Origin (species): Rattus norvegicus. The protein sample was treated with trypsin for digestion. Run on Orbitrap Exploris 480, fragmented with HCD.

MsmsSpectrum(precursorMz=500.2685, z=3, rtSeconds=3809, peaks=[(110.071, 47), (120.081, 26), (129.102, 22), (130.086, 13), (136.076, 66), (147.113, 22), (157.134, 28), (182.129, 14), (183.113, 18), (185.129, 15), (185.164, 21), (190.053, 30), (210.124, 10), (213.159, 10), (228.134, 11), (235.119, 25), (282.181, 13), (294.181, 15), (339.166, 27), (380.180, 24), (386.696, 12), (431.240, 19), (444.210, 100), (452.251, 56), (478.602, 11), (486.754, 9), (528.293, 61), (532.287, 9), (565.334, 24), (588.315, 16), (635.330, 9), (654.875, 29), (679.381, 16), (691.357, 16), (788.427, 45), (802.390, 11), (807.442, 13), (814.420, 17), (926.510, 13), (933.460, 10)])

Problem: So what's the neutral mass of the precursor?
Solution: 1497.784 Da. Working: subtract the proton mass 1.00728 from the m/z, then multiply by 3.

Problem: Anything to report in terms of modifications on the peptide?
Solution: Yes. Modification entry: cyclisation to pyroglutamate on the N-terminus.

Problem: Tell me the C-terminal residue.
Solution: Lysine, i.e. K.

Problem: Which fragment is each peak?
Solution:
ion	m/z
y1+	147.113
y2+	294.181
y3+	431.240
y4+	528.293
y5+	691.357
y7+	933.460
y1-H2O+	129.102
y1-NH3+	130.086
y6-NH3+	802.390
a2+	183.113
immonium H	110.071
immonium F	120.081
immonium Y	136.076

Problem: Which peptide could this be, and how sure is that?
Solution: (pyro)-QVEILNQYPHFK
How sure: 90%

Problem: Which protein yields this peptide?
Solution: Epoxide hydrolase 1 (Ephx1, P07687), residues 106 to 117; it is shared, with other genes numbering 1.

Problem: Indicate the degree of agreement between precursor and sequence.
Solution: From the calculated m/z, 500.2611, an error of +14.7 ppm follows.

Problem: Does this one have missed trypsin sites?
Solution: Count: 0.